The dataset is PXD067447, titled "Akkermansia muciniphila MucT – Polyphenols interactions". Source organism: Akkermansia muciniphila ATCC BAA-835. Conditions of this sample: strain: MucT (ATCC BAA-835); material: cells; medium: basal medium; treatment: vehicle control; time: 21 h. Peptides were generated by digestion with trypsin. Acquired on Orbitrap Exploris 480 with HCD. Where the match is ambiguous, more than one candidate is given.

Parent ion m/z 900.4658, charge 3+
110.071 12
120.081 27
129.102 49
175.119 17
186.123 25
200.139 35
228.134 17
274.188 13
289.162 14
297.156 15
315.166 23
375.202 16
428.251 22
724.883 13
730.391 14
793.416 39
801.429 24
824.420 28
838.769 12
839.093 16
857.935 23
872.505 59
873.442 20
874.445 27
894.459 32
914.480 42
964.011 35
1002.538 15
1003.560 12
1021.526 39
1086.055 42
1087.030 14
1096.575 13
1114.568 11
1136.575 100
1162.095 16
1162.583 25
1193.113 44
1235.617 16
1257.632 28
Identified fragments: 175.119: y1, 289.162: y2, 724.883: y12^2+, 793.416: y13^2+, 857.935: y14^2+, 914.480: y15^2+, 964.011: y16^2+, 1021.526: y17^2+, 1086.055: y18^2+, 1136.575: y19^2+, 1193.113: y20^2+, 1257.632: y21^2+, 186.123: b2, 315.166: b3, 428.251: b4, 1114.568: b10, 297.156: b3-H2O, 824.420: b15-H2O^2+, 894.459: parent-H2O^3+, 110.071: imm H, 120.081: imm F
Sequence: GKEITEDVLEHFAPVIFREAENR (secure)
Monoisotopic mass: 2698.3715 Da; Matched intensity: 61%; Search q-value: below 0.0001; Protein: Ornithine carbamoyltransferase (arcB, B2UML6); Organism: Akkermansia muciniphila; Neutral mass: 2698.376 Da; Order taken from the database: G1-K2, F12-E21